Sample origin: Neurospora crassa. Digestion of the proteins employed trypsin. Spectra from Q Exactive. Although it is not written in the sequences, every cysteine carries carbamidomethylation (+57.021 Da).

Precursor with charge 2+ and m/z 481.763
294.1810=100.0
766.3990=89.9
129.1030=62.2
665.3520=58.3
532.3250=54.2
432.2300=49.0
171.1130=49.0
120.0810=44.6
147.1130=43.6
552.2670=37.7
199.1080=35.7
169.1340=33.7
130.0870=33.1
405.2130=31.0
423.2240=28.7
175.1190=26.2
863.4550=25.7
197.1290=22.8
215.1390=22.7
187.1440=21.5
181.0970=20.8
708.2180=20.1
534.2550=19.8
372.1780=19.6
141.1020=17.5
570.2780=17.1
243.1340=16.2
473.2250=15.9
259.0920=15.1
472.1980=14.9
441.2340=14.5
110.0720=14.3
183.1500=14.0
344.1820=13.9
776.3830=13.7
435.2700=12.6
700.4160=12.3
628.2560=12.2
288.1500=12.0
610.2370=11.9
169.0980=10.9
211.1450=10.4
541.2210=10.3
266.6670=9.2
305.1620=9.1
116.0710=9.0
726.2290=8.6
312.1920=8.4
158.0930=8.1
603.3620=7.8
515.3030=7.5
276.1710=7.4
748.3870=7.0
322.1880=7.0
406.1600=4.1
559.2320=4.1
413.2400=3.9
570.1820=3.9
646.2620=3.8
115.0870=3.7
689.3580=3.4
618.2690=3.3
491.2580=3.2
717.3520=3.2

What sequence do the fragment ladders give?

Precursor m/z 481.763 at 2+ works out to 961.511 Da neutral mass.

In the y series, reading runs from the C-terminus and begins at water plus a proton (19.018):
y1 147.1130: +128.0952 = K
y2 294.1810: +147.0680 = F
y3 423.2240: +129.0430 = E
y4 552.2670: +129.0430 = E
y5 665.3520: +113.0850 = L/I
y6 766.3990: +101.0470 = T
y7 863.4550: +97.0560 = P
Going from the last y ion to the whole peptide (MH+): 99.06 = V

Answer: the peptide is VPTLEEFK, with calculated mass 961.512 Da. The ladders do not distinguish L from I.

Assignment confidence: 0.99
Peak labels: 120.0810 is immonium F; 129.1030 is y1-H2O; 130.0870 is y1-NH3; 147.1130 is y1; 169.1340 is a2; 171.1130 is PT-CO internal; 181.0970 is PT-H2O internal; 187.1440 is TL-CO internal; 197.1290 is b2; 199.1080 is PT internal; 215.1390 is TL internal; 243.1340 is LE internal; 259.0920 is EE internal; 276.1710 is y2-H2O; 294.1810 is y2; 312.1920 is PTL internal; 344.1820 is TLE internal; 372.1780 is LEE internal; 405.2130 is y3-H2O; 406.1600 is EEF internal; 423.2240 is y3; 432.2300 is y7 2+; 441.2340 is PTLE internal; 473.2250 is TLEE internal; 534.2550 is y4-H2O; 552.2670 is y4; 570.2780 is PTLEE internal; 665.3520 is y5; 748.3870 is y6-H2O; 766.3990 is y6; 863.4550 is y7